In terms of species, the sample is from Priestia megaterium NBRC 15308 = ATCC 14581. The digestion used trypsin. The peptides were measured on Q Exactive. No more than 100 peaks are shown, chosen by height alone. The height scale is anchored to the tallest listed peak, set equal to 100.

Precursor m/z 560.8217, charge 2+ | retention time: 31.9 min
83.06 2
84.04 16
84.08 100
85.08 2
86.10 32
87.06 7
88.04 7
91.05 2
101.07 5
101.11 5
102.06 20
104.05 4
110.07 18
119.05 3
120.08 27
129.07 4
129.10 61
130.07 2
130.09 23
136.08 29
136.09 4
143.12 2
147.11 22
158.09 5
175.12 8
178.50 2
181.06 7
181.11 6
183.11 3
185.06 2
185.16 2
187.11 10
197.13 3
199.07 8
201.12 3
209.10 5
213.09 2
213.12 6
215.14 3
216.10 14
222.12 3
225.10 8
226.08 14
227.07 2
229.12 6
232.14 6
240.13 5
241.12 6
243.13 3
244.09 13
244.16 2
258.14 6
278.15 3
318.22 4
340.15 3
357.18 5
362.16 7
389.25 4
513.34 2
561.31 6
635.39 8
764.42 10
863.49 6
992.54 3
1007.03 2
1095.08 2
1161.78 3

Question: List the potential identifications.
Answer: KEVEFVITR
Conf.: near certain

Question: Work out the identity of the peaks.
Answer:
y1	175.12
y3	389.25
y5	635.39
y7	863.49
y8	992.54
b2	258.14
y1-17	158.09
b2-18	240.13
b2-17	241.12
a1	101.11
imm. E-18	84.04
imm. K-17	84.08
imm. L/I	86.10
imm. E	102.06
imm. F	120.08
imm. K-17 M+1	85.08

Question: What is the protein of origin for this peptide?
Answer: GTPase Obg (cgtA, A0A0B6AUJ4), residues 354 to 362.

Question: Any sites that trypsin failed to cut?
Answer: 1: after K1.

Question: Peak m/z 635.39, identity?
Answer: m/z 635.39 is y5: the last 5 residues (FVITR), charge 1+.